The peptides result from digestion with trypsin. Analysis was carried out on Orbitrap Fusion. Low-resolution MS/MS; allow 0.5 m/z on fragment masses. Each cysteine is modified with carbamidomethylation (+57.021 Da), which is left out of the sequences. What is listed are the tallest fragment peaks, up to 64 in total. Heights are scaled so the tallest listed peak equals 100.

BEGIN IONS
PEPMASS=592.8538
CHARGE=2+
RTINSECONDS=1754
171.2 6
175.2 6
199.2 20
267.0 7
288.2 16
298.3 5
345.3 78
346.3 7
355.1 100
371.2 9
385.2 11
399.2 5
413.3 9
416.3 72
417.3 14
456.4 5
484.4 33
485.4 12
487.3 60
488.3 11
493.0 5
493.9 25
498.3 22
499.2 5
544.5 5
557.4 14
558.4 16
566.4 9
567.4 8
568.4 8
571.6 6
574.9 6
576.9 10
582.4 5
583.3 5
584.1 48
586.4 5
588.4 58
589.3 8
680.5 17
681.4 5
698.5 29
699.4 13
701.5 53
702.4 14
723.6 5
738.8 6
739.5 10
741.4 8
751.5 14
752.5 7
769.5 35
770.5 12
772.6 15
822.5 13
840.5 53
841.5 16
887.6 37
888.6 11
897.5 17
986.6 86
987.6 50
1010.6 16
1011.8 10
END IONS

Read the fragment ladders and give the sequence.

The neutral mass of the precursor (m/z 592.8538, 2+) is 1183.693 Da.

y series, read from the C-terminus, beginning at water plus a proton (19.018):
y1 175.2: +156.2 = R
y2 288.2: +113.0 = L/I
y3 345.3: +57.1 = G
y4 416.3: +71.0 = A
y5 487.3: +71.0 = A
y6 588.4: +101.1 = T
y7 701.5: +113.1 = L/I
y8 772.6: +71.1 = A
y9 887.6: +115.0 = D
y10 986.6: +99.0 = V
What is left from the last y ion to MH+: 198.1 = a mass that would fit P + T, or V + V

b ladder from the N-terminus, baseline proton = 1.007:
b2 199.2: +198.2 = a mass that would fit P + T, or V + V
b3 298.3: +99.1 = V
b4 413.3: +115.0 = D
b5 484.4: +71.1 = A
b7 698.5: +214.1 = a mass that would fit D + V, or L/I + T
b8 769.5: +71.0 = A
b9 840.5: +71.0 = A
b10 897.5: +57.0 = G
b11 1010.6: +113.1 = L/I
How far from the last b ion to MH+ minus water? 156.1 = R

The steps fix [198.2]VDALTAAGLR, where a mass stands for residues that they leave open. L stands for leucine or isoleucine, which have the same mass.

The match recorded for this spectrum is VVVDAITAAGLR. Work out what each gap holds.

VV weighs 198.137, for the gap of 198.2.
Peptide mass: 1183.692 Da (calculated).

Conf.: 99%
Peak annotations: 175.2 y1, 288.2 y2, 345.3 y3, 416.3 y4, 487.3 y5, 588.4 y6, 701.5 y7, 772.6 y8, 887.6 y9, 986.6 y10, 493.9 y10²⁺, 199.2 b2, 298.3 b3, 413.3 b4, 484.4 b5, 698.5 b7, 769.5 b8, 840.5 b9, 897.5 b10, 1010.6 b11, 680.5 b7-H2O, 751.5 b8-H2O, 822.5 b9-H2O, 171.2 a2, 385.2 a4, 456.4 a5, 584.1 parent-H2O²⁺, 417.3 y4 13C, 485.4 b5 13C, 488.3 y5 13C, 589.3 y6 13C, 699.4 b7 13C, 702.4 y7 13C, 752.5 b8-H2O 13C, 770.5 b8 13C, 841.5 b9 13C, 888.6 y9 13C, 987.6 y10 13C, 1011.8 b11 13C